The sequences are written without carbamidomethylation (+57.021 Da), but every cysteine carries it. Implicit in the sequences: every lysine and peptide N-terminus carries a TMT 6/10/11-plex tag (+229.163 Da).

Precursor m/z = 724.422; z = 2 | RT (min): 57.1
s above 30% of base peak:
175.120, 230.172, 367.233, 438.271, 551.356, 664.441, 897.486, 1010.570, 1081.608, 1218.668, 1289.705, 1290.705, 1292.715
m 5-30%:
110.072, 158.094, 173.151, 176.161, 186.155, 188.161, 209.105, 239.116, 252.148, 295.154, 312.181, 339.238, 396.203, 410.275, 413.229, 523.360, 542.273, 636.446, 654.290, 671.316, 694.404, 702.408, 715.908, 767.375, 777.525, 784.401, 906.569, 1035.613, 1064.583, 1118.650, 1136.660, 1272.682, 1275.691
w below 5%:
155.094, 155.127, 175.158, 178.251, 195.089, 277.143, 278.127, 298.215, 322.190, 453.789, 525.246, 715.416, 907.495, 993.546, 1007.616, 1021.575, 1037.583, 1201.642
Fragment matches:
y1: 175.120
y2: 312.181
y3: 413.229
y4: 542.273
y5: 671.316
y6: 784.401
y7: 897.486
y8: 1010.570
y9: 1081.608
b1: 367.233
b2: 438.271
b3: 551.356
b4: 664.441
b5: 777.525
b6: 906.569
b6++: 453.789
b7: 1035.613
b8: 1136.660
y1-NH3: 158.094
y2-NH3: 295.154
y3-NH3: 396.203
y4-NH3: 525.246
y5-NH3: 654.290
y6-NH3: 767.375
y8-NH3: 993.546
y9-NH3: 1064.583
b8-H2O: 1118.650
a1: 339.238
a2: 410.275
a3: 523.360
a4: 636.446
a7: 1007.616
p-H2O++: 715.416
p-NH3++: 715.908
int. TH: 239.116
int. ALI: 298.215
Imm-H: 110.072
tag ion: 230.172
Possible peptides:
- HALIIEETHR (confidence 99%)
Cleavages seen: 9 of 9 | Protein: Formylmethanofuran dehydrogenase subunit E region (Dhaf_2992, B8FYU2) | Protein's organism: Desulfitobacterium hafniense | Observed mass: 1446.829 Da | Residues the ladder does not order: none

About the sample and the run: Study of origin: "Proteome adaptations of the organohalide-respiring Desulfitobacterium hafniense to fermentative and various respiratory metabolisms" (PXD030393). Sample: Desulfitobacterium hafniense DCB-2. The digesting enzyme was trypsin. The fragmentation method was HCD, and the measurements were made on Orbitrap Fusion Lumos.